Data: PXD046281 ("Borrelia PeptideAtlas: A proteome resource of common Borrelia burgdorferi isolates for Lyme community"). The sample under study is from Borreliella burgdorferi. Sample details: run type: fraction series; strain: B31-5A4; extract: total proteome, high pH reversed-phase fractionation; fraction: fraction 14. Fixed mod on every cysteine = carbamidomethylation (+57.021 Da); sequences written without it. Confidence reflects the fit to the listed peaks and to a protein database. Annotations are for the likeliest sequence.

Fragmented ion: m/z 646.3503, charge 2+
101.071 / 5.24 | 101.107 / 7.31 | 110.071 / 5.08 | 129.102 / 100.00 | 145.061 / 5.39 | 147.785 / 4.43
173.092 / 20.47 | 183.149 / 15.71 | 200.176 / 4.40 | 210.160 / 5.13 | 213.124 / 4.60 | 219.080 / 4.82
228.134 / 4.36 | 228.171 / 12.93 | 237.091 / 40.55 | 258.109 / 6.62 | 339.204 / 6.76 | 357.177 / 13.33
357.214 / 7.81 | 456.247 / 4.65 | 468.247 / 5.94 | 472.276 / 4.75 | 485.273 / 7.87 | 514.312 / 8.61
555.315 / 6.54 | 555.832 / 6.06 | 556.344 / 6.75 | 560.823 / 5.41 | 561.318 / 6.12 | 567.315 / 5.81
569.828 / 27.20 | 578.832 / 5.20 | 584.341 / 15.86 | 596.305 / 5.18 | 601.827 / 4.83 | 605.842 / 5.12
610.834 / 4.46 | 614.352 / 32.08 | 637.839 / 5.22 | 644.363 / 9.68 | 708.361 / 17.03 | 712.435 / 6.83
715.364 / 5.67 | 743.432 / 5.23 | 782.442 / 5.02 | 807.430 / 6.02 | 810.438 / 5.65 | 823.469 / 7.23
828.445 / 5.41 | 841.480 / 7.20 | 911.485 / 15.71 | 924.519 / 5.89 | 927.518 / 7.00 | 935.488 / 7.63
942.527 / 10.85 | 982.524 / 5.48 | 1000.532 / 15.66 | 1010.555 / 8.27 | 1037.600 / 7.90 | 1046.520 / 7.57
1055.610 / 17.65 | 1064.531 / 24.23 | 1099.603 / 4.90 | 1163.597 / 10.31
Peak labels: no assignments
Candidate: not identified
Neutral mass: 1290.686 Da